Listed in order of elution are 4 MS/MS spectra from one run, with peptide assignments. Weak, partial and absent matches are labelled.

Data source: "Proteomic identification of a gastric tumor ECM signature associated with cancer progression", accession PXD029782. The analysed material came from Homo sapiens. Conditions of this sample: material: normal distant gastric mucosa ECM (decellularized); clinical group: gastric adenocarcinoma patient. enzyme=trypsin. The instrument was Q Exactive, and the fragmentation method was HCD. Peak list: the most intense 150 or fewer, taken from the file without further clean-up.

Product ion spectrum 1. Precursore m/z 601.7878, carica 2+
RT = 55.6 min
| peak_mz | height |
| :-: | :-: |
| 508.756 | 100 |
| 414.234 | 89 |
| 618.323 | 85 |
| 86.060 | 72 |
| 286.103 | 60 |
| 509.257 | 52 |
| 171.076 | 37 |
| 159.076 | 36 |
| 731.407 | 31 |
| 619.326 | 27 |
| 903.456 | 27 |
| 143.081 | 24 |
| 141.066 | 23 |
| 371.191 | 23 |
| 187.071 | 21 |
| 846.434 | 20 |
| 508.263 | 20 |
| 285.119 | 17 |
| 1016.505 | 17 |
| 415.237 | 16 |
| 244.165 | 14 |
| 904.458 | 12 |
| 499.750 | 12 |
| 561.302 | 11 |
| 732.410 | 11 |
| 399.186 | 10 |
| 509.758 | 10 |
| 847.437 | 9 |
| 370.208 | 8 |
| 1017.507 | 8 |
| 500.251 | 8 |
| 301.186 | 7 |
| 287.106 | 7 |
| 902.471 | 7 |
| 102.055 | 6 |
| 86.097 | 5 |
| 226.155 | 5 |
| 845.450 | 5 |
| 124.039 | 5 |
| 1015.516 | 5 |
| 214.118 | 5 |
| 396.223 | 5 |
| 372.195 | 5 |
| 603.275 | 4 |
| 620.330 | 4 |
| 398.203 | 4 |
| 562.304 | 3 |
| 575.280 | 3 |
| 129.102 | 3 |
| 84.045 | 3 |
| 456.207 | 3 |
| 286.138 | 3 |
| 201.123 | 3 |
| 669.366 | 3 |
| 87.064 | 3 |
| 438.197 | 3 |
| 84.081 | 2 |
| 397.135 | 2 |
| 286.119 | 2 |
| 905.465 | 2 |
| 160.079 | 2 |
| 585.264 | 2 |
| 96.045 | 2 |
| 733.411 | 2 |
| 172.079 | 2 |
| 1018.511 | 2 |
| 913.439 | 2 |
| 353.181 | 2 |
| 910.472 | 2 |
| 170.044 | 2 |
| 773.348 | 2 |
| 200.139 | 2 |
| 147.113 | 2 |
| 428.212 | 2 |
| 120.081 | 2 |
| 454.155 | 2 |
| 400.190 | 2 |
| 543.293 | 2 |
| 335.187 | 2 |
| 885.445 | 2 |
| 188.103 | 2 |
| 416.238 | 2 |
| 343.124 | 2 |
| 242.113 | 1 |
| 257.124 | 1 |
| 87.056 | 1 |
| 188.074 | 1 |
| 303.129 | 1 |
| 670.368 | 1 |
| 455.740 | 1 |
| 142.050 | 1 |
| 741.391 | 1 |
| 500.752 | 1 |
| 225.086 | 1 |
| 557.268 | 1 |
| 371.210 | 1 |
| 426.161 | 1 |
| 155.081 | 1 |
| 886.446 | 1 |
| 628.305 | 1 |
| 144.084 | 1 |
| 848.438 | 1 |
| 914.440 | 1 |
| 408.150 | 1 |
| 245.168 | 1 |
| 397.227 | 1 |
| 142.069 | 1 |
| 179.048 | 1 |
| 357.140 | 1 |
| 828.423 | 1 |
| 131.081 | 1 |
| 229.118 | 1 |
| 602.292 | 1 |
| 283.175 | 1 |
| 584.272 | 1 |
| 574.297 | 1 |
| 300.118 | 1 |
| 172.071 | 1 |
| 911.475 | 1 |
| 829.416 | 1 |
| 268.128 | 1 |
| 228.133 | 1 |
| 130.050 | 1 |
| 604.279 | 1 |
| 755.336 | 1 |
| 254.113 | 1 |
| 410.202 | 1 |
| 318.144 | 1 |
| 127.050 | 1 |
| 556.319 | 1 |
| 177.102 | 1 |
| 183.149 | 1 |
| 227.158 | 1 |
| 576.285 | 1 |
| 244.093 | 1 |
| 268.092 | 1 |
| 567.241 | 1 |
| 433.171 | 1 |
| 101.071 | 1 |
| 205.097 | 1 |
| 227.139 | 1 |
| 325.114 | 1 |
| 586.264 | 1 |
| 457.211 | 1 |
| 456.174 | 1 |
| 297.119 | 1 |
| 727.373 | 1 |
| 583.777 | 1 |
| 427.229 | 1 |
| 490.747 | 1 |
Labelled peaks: no ion series assigned
Assignment: no confident match

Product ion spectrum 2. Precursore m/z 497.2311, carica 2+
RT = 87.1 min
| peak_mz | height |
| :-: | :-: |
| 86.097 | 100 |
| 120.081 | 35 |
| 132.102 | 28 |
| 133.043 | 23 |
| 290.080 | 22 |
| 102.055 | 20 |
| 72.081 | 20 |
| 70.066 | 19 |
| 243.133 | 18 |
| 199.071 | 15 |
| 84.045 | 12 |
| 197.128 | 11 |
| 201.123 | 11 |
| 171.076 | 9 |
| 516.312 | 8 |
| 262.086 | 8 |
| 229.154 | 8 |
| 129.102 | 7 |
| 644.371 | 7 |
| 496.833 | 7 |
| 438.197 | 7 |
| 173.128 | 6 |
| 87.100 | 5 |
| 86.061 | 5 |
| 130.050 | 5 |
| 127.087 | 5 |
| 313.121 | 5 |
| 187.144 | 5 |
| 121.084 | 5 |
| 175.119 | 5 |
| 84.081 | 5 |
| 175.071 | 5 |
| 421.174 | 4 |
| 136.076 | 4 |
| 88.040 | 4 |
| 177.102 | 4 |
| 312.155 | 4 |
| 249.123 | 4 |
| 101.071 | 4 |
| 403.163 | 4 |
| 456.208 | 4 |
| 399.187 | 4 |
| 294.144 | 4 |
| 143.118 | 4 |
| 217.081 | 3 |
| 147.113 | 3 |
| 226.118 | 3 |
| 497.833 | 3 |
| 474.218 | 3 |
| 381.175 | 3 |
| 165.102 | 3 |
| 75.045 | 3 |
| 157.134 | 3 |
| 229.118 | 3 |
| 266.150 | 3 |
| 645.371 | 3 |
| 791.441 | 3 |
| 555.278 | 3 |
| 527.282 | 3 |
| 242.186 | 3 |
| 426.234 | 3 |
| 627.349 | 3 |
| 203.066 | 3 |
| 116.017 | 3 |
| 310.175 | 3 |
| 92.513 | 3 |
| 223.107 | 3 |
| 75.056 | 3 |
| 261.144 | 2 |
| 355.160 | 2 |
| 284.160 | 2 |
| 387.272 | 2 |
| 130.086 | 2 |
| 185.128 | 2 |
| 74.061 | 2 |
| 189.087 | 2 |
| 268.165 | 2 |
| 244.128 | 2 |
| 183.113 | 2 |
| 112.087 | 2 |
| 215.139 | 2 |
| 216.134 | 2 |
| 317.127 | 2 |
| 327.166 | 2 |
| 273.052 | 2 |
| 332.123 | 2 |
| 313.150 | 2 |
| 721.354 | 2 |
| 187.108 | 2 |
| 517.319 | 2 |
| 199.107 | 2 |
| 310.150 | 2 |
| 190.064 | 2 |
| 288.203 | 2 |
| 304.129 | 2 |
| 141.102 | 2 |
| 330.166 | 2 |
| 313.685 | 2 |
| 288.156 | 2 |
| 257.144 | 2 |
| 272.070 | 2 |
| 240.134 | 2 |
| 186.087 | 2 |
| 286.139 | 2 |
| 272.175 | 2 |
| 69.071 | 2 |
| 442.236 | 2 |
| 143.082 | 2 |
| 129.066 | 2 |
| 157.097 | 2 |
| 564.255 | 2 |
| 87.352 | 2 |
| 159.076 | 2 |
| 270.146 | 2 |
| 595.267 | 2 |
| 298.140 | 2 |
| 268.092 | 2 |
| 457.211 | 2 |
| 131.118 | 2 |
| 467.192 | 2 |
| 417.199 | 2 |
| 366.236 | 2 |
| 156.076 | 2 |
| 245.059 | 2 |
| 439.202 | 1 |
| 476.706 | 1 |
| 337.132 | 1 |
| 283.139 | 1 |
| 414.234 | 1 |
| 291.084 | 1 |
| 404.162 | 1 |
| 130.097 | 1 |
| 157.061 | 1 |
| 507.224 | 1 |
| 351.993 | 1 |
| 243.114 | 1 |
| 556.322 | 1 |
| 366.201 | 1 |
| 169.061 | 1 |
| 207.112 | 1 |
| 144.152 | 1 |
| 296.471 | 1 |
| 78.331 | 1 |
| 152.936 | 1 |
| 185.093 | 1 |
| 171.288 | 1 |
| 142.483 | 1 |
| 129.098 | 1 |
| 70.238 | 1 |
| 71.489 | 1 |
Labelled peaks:
y1 +I: 132.102
y2 +E: 261.144
y3 +C(+57.02): 421.174
b2 +ES: 217.081
b3 +L: 330.166
b4 +S: 417.199
b5 +G: 474.218
y2-H2O: 243.133
y3-H2O: 403.163
b2-H2O: 199.071
b3-H2O: 312.155
b4-H2O: 399.187
b5-H2O: 456.208
b6-H2O: 555.278
a1: 102.055
a2: 189.087
SGV-H2O internal: 226.118
SGV internal: 244.128
SLS-H2O internal: 270.146
SLS internal: 288.156
GVC(+57.02) internal: 317.127
SGVC(+57.02) internal: 404.162
V immonium: 72.081
E-H2O immonium: 84.045
L/I immonium: 86.097
C(cam) immonium: 133.043
L/I immonium isotope: 87.100
b5-H2O isotope: 457.211
Assignment: ESLSGVC(+57.02)EI (very strong)
Mass error: -0.8 ppm | Intensity explained: 41% | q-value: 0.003 | Order not fixed by the main ion series: E1-S2

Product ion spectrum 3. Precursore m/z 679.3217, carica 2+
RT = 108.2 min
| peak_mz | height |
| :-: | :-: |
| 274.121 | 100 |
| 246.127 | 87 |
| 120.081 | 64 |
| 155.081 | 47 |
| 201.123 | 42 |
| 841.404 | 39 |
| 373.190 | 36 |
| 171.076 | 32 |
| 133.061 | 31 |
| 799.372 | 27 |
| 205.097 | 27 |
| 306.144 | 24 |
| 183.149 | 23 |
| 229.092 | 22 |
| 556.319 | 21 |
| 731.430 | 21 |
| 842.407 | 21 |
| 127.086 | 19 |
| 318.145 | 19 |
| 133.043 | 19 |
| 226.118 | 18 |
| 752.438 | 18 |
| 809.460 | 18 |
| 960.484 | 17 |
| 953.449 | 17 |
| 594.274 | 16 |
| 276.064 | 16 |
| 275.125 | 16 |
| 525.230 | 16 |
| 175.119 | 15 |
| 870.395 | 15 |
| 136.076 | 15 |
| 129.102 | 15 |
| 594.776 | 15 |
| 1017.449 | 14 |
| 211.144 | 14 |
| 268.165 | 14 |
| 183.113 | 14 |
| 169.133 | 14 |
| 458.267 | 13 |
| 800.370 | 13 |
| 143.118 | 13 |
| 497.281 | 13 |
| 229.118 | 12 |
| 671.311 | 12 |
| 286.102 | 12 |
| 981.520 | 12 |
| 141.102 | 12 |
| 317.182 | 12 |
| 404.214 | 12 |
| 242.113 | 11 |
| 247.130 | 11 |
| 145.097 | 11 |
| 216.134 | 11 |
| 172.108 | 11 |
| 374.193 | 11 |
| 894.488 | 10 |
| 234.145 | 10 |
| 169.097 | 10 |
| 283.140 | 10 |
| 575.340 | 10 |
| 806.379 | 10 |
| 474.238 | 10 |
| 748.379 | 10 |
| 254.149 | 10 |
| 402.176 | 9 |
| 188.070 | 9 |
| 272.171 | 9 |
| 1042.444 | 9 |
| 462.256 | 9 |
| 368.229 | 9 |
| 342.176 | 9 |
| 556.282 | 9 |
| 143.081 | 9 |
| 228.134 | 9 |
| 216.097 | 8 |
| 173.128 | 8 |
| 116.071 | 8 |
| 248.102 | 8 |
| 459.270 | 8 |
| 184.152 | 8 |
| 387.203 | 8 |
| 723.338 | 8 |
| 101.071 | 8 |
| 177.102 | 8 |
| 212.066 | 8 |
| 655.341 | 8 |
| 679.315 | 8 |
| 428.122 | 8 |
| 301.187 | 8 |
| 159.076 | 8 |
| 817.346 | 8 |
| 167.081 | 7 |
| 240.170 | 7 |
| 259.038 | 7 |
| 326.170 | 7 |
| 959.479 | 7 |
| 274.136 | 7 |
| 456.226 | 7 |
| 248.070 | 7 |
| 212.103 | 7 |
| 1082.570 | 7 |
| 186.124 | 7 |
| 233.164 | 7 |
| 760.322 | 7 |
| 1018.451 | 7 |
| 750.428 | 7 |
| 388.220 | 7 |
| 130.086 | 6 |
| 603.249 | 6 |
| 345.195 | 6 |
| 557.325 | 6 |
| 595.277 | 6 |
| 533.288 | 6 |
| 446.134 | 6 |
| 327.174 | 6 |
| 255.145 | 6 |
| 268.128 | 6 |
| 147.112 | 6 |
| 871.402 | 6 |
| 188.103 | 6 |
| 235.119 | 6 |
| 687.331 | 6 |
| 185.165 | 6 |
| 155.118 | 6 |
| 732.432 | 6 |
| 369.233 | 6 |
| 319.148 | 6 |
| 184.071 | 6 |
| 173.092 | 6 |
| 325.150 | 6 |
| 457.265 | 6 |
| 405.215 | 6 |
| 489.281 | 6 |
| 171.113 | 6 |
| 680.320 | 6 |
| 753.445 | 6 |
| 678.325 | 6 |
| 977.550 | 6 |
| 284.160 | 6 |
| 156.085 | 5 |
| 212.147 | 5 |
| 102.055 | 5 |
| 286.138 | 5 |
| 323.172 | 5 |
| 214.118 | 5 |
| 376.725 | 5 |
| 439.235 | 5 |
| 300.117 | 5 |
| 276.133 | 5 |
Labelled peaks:
y1 +K: 147.112
y2 +S: 234.145
y4 +DI: 462.256
y5 +L: 575.340
y7 +GV: 731.430
y8 +Y: 894.488
y9 +S: 981.520
y10 +T: 1082.570
b2 +N(+0.98)C(+57.02): 276.064
y1-H2O: 129.102
y1-NH3: 130.086
y2-H2O: 216.134
y8-NH3++: 439.235
b2-NH3: 259.038
b4-H2O: 446.134
a2: 248.070
precursor++: 679.315
C(cam) immonium: 133.043
Y immonium: 136.076
y7 isotope: 732.432
Assignment: N(+0.98)C(+57.02)TSYGVLDISK (strong)
Mass error: +4.2 ppm | Intensity explained: 11% | Order not fixed by the main ion series: N1-C2, G6-V7, D9-I10

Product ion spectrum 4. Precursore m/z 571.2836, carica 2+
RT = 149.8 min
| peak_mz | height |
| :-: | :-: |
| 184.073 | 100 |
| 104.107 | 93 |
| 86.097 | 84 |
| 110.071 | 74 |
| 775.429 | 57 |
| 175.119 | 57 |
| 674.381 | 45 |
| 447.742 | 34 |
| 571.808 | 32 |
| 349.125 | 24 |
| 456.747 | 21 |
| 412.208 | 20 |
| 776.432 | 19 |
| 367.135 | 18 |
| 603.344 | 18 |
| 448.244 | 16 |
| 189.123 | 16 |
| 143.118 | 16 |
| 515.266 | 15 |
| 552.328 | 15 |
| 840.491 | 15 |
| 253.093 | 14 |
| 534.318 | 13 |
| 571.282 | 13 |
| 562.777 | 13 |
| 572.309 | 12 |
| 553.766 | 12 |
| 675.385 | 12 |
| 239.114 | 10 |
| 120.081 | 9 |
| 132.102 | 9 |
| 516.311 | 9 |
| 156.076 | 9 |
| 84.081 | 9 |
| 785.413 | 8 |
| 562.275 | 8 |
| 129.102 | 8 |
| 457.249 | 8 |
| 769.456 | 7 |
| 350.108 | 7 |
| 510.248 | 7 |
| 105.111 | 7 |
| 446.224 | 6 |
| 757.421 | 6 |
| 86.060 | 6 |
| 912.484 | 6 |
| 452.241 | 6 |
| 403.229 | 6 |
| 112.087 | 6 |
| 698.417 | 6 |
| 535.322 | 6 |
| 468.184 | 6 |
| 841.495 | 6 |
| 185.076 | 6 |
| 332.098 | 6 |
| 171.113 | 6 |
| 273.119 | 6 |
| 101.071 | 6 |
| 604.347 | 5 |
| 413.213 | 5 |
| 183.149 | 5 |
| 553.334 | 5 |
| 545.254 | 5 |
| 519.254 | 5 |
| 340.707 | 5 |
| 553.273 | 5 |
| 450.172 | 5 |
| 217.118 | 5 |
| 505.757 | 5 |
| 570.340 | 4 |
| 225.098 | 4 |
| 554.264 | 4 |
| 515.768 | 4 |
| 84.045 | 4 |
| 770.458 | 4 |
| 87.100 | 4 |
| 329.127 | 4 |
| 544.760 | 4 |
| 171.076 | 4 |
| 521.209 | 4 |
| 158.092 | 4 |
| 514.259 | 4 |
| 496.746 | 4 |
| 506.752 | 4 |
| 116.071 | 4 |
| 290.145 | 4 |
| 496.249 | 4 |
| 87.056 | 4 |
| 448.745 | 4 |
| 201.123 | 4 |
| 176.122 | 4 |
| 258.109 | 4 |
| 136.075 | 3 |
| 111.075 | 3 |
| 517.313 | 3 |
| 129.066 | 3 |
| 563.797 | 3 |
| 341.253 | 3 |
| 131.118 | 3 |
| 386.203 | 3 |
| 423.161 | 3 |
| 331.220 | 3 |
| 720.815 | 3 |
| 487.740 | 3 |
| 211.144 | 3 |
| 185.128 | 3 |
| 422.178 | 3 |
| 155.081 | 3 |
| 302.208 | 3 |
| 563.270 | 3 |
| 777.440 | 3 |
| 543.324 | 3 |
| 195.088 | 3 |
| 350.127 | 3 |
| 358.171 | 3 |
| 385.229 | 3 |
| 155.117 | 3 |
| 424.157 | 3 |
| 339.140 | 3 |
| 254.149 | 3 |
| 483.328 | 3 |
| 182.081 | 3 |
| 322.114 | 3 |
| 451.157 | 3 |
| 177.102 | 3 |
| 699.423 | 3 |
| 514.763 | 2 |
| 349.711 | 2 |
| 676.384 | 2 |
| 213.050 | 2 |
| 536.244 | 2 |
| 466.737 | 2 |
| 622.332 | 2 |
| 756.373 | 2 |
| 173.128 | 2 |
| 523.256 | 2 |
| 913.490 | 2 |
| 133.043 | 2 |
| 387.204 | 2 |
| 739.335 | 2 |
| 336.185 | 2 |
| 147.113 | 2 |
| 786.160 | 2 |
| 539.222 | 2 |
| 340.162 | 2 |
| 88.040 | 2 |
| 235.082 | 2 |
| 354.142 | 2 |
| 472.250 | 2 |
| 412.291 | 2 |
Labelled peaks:
y1 +R: 175.119
y2 +D: 290.145
y3 +L: 403.229
y4 +I: 516.311
y5 +S: 603.344
y6 +A: 674.381
y7 +T: 775.429
y8 +H: 912.484
y8++: 456.747
y9++ +N(+0.98): 514.259
b3 +NN(+0.98)H: 367.135
b4 +T: 468.184
b5 +A: 539.222
b7 +SI: 739.335
y1-NH3: 158.092
y2-NH3: 273.119
y3-NH3: 386.203
y7-H2O: 757.421
y8-H2O++: 447.742
b2-NH3: 213.050
b3-H2O: 349.125
b3-NH3: 350.108
b4-H2O: 450.172
b4-NH3: 451.157
b5-H2O: 521.209
a1: 87.056
a3: 339.140
precursor-H2O++: 562.275
precursor++: 571.282
SI-CO internal: 173.128
SI internal: 201.123
N(+0.98)H-CO internal: 225.098
HT internal: 239.114
N(+0.98)H internal: 253.093
N(+0.98)HT internal: 354.142
L/I immonium: 86.097
D immonium: 88.040
H immonium: 110.071
R-NH3 immonium: 112.087
L/I immonium isotope: 87.100
H immonium isotope: 111.075
y1 isotope: 176.122
b3-H2O isotope: 350.127
y8-H2O++ isotope: 448.244
y8-H2O++ 2nd isotope: 448.745
y8++ isotope: 457.249
y9++ isotope: 514.763
y4 isotope: 517.313
y5 isotope: 604.347
y6 isotope: 675.385
y6 2nd isotope: 676.384
y7 isotope: 776.432
y7 2nd isotope: 777.440
y8 isotope: 913.490
Assignment: NN(+0.98)HTASILDR (strong); or N(+0.98)NHTASILDR (very weak)
Too few site-determining ions to place the modification firmly.
Mass error: +0.3 ppm | Intensity explained: 49% | Order not fixed by the main ion series: none